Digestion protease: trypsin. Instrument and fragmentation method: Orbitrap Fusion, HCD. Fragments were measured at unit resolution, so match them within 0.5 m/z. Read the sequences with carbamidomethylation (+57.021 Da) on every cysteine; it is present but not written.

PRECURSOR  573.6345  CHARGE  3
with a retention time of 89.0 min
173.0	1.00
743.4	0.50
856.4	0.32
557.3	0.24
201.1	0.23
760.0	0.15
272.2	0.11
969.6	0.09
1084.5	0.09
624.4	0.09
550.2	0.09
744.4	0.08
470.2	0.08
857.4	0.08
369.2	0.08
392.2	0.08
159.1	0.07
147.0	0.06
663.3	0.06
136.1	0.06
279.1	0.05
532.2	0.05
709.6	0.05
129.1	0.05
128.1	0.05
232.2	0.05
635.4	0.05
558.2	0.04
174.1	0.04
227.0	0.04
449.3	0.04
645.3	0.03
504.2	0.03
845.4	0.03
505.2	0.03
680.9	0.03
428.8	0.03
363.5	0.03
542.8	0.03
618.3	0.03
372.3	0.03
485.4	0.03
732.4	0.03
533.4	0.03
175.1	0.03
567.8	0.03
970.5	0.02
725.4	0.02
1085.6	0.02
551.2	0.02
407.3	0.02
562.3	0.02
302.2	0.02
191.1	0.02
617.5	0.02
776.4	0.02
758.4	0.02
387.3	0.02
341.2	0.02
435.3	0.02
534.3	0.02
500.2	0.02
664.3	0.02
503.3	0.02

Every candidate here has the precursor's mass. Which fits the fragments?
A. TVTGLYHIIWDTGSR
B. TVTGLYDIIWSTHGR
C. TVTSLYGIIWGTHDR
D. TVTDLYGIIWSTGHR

B, sequence TVTGLYDIIWSTHGR.

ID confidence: confident, 99%
Identified fragments: 136.1 [Imm-Y] | 159.1 [Imm-W] | 173.0 [a(2)] | 201.1 [b(2)] | 232.2 [y(2)] | 302.2 [b(3)] | 369.2 [y(3)] | 372.3 [y(6)^2] | 428.8 [y(7)^2] | 470.2 [y(4)] | 485.4 [y(8)^2] | 542.8 [y(9)^2] | 557.3 [y(5)] | 558.2 [y(5) 13C] | 624.4 [y(10)^2] | 635.4 [b(6)] | 680.9 [y(11)^2] | 709.6 [y(12)^2] | 725.4 [y(6)-H2O] | 743.4 [y(6)] | 760.0 [y(13)^2] | 845.4 [b(8)-H2O] | 856.4 [y(7)] | 857.4 [y(7) 13C] | 969.6 [y(8)] | 970.5 [y(8) 13C] | 1084.5 [y(9)] | 1085.6 [y(9) 13C]